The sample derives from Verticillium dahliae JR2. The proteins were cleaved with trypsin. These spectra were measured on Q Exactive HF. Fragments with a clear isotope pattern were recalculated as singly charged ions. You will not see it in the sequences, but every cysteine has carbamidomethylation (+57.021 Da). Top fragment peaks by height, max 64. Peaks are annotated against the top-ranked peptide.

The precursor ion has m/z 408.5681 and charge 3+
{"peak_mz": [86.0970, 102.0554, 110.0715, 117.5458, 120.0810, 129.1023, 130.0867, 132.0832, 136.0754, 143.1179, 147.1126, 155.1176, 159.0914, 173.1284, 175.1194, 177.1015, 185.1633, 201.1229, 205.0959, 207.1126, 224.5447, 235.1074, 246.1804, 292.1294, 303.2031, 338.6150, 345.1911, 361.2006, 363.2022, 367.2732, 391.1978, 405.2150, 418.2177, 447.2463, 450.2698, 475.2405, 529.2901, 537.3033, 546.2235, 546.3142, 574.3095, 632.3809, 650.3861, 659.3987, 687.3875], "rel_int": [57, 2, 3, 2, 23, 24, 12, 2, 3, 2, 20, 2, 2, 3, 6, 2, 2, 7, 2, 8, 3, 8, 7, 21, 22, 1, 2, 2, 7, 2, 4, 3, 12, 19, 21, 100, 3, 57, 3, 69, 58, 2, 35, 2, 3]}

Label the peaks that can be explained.
- 147.1126: y1 +K
- 246.1804: y2 +V
- 303.2031: y3 +G
- 450.2698: y4 +F
- 537.3033: y5 +S
- 650.3861: y6 +L
- 361.2006: b3 +RGF
- 418.2177: b4 +G
- 475.2405: b5 +G
- 574.3095: b6 +V
- 687.3875: b7 +L
- 129.1023: y1-H2O
- 130.0867: y1-NH3
- 632.3809: y6-H2O
- 447.2463: a5
- 546.3142: a6
- 659.3987: a7
- 173.1284: internal-LS-CO
- 177.1015: internal-GF-CO
- 201.1229: internal-LS
- 205.0959: internal-GF
- 207.1126: internal-SF-CO
- 235.1074: internal-SF
- 292.1294: internal-SFG
- 391.1978: internal-SFGV
- 405.2150: internal-LSFG
- 86.0970: Imm-L/I
- 120.0810: Imm-F

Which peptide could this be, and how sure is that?
RGFGGVLSFGVK [0.99]

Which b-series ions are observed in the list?
b3, b4, b5, b6 and b7.

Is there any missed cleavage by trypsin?
Missed after R1; count 1.

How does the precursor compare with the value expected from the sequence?
We calculate m/z 408.5680, so the error is +0.2 ppm.